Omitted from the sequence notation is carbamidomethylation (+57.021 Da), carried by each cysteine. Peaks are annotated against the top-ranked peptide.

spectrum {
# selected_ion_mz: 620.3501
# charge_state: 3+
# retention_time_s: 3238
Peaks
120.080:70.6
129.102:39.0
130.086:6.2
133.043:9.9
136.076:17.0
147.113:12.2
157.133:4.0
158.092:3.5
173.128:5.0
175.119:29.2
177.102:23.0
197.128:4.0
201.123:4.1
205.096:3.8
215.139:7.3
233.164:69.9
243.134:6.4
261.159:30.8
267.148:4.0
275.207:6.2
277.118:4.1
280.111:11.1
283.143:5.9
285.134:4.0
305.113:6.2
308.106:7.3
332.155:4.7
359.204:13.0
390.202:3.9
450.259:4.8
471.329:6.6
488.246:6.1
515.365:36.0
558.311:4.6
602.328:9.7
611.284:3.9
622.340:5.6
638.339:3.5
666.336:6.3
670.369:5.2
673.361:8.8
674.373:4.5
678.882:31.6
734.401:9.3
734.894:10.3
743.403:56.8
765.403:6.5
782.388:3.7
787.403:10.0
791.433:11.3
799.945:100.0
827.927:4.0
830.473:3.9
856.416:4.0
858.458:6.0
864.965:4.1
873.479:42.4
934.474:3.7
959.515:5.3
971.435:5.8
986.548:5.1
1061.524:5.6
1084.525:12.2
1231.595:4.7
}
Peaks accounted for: 120.080 is imm(F), 158.092 is y1-NH3+, 175.119 is y1+, 215.139 is internal IE-CO, 233.164 is a2+, 243.134 is internal IE, 261.159 is b2+, 390.202 is internal FIE, 515.365 is y4+, 558.311 is y9++, 622.340 is y10++, 670.369 is y11-NH3++, 678.882 is y11++, 734.401 is y12-H2O++, 734.894 is y12-NH3++, 743.403 is y12++, 791.433 is y13-NH3++, 799.945 is y13++, 830.473 is y7+, 864.965 is y14-NH3++, 873.479 is y14++, 959.515 is y8+
Proposed peptide: LFIELQREEADKLVR
Confidence: very strong
Modifications: none
Elemental formula: C83H139N23O25
Explained intensity: 63%
Bonds covered: 10 of 14
Residues whose order the peaks leave open: E9-D11, K12-V14

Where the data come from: Derived from Homo sapiens. Sample conditions: clinical group: histologically normal; time: fetal; material: gut; extract: basic reversed-phase peptide fractionation; method: basic reversed-phase fractionation, LTQ Orbitrap Elite; fraction: 14. The data were collected using HCD fragmentation.